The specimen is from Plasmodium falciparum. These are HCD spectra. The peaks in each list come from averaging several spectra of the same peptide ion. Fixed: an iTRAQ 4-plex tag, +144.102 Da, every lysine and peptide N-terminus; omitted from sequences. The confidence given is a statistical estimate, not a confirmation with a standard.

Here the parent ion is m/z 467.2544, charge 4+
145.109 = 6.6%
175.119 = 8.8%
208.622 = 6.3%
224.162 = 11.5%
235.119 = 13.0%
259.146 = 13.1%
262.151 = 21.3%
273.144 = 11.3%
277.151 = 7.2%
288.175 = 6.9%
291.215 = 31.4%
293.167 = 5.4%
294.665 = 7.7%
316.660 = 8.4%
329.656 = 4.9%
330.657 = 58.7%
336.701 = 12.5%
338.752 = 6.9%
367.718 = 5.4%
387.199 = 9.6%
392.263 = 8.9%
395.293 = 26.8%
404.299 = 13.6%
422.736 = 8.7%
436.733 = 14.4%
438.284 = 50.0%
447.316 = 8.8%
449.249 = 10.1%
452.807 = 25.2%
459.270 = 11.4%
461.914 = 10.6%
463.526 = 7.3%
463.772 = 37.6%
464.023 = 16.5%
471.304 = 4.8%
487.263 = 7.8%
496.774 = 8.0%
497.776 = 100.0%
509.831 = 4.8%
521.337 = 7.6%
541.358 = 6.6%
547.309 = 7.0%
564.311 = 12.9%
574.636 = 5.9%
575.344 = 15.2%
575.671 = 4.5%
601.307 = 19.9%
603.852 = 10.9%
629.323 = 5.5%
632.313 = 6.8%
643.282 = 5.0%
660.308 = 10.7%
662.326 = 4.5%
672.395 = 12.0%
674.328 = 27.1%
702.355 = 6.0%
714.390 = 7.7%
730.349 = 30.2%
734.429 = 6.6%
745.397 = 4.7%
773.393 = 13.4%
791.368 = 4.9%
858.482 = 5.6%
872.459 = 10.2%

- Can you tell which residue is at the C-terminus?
  Arginine [R].

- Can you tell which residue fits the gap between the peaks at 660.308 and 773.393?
  Gap: 113.085 | Match: leucine or isoleucine (L/I) | Residue mass: 113.084

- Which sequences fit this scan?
  DREDLVPYTGEKR, confident, 99%

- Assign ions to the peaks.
  - y1, 175.119
- y2, 447.316
- y2++, 224.162
- y5, 734.429
- y5++, 367.718
- y6++, 449.249
- y7++, 497.776
- y8++, 547.309
- y9++, 603.852
- b2++, 208.622
- b3++, 273.144
- b4, 660.308
- b4++, 330.657
- b5, 773.393
- b5++, 387.199
- b6, 872.459
- b6++, 436.733
- b4-NH3, 643.282
- a4, 632.313
- a5, 745.397
- internal GEK, 459.270
- intact tag, 145.109

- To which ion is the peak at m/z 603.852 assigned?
  The ion observed at m/z 603.852 is y9++. It represents the last 9 residues (LVPYTGEKR), charge 2+.

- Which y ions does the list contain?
  y1, y2, y5, y6, y7, y8 and y9.

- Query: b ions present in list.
  b2, b3, b4, b5 and b6.